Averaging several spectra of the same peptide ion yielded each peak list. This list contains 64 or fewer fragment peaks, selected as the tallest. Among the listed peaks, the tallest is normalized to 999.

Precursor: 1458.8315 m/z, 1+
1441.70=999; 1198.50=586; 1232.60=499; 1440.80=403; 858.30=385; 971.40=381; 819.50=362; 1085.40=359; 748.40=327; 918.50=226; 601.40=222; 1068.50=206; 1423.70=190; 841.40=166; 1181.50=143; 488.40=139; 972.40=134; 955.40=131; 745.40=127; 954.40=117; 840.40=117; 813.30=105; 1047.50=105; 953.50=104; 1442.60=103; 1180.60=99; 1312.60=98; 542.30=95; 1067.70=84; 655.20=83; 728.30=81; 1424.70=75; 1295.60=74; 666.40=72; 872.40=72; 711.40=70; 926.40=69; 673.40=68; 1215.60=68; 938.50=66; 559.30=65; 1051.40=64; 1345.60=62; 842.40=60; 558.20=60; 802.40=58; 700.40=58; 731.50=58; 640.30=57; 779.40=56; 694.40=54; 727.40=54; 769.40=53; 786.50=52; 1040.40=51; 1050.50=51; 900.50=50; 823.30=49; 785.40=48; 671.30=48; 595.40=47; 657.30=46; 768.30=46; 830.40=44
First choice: ILGQEVAFININK
Match confidence: 99%
Modified residues: none | Protein match: Vitellogenin-2 (VTG2, P02845) | Position in protein: 733-745 | Protein's organism: Gallus gallus | Residues the ladder does not order: G3-Q4
Interpreted peaks: precursor-NH3 1441.70, b11 1198.50, y11 1232.60, precursor-H2O 1440.80, b8 858.30, b9 971.40, y7 819.50, b10 1085.40, y6 748.40, y8 918.50, y5 601.40, y4 488.40, b9 M+1 972.40, b8-H2O 840.40, y9 1047.50, b9-H2O 953.50, b11-H2O 1180.60, b12 1312.60, b10-H2O 1067.70

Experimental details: Organism(s): Gallus gallus. The technique used to fragment the peptides was CID. Expect fragment mass errors of up to 0.5 m/z.